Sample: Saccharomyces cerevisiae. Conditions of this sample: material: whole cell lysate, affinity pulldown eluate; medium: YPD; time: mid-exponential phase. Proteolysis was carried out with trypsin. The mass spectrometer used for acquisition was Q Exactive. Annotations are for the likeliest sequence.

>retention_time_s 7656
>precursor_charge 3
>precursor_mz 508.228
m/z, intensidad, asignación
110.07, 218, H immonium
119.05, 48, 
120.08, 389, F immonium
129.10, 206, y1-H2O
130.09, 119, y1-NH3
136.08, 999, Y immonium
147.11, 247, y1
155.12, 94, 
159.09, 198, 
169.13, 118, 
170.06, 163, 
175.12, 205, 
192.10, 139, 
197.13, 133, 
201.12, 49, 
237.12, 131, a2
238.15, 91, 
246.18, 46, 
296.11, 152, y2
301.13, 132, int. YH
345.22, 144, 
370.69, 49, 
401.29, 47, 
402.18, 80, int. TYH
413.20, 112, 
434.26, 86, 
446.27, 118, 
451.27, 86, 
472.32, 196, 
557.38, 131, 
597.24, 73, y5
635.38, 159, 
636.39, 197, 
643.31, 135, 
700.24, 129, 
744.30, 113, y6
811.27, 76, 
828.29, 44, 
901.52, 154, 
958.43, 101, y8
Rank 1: YTYHTIFSDVC(+45.99)K - fairly confident, 90%
Modifications: methylthio (MMTS) blocking on C11 | Chemical formula: C69H99N15O20S2 | Theoretical neutral mass: 1521.6632 Da | Bonds covered: 5 of 11 | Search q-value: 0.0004 | Protein match: Nucleoporin NDC1 (NDC1, P32500) | Position in protein: 13-24 | Neutral mass: 1521.662 Da